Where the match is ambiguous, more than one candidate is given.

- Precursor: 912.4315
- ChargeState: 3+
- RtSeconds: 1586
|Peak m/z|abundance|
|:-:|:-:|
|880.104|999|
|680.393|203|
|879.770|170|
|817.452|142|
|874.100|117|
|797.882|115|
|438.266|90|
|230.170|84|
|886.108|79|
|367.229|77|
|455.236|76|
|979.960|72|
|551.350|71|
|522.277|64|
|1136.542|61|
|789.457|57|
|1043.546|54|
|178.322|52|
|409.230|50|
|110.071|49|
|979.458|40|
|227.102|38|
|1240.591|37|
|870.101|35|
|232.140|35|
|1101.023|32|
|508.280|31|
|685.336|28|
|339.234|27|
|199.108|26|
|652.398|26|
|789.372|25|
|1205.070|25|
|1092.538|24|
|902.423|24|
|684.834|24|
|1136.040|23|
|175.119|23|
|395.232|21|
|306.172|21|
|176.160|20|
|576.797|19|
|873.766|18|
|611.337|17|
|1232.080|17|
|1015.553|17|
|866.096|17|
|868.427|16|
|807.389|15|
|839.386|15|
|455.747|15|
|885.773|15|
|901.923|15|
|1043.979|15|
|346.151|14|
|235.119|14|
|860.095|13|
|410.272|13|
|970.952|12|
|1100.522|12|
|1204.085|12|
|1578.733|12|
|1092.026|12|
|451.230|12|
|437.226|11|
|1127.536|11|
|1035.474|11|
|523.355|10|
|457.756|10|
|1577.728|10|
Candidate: [TMT6plex]-HALEHPEPESEQNGLERPGS[Phospho]GR - 99%
Modifications: a TMT 6/10/11-plex tag on the N-terminus and phosphorylation on S20 | Molecular formula: C108[13C]4H177N35[15N]O42P | Calculated monoisotopic mass: 2734.2663 Da | Bond coverage: 10 of 21 | Precursor neutral mass: 2734.273 Da | Residues the ladder does not order: P8-Q12, N13-S20
Explained peaks: 680.393 (b4), 879.770 (precursor-H3PO4+++), 817.452 (b5), 797.882 (y15-H3PO4++), 438.266 (b2), 230.170 (cleaved tag), 367.229 (b1), 455.236 (y5-H3PO4), 979.960 (y18-H3PO4++ M+1), 551.350 (b3), 522.277 (b7++), 1136.542 (y21-H3PO4++ M+1), 789.457 (a5), 1043.546 (b7), 409.230 (b5++), 110.071 (H immonium), 979.458 (y18-H3PO4++), 227.102 (int. PE), 232.140 (y2), 1101.023 (y20-H3PO4++ M+1), 685.336 (y13-H3PO4++ M+1), 339.234 (a1), 199.108 (int. PE-CO), 652.398 (a4), 684.834 (y13-H3PO4++), 1136.040 (y21-H3PO4++), 175.119 (y1), 306.172 (y6-H3PO4++), 576.797 (y11-H3PO4++), 611.337 (y6-H3PO4), 1015.553 (a7), 807.389 (b12++), 455.747 (y9-H3PO4++), 1043.979 (y19-H3PO4++), 235.119 (int. HP), 410.272 (a2), 1100.522 (y20-H3PO4++), 451.230 (int. ALEH), 523.355 (a3), 457.756 (b6++)

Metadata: Species: Mus musculus. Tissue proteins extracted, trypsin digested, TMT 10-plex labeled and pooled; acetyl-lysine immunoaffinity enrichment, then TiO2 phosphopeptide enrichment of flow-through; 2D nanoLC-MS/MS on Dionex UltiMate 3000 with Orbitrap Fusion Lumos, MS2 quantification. Digestion of the proteins employed trypsin. The mass spectrometer was Orbitrap Fusion Lumos.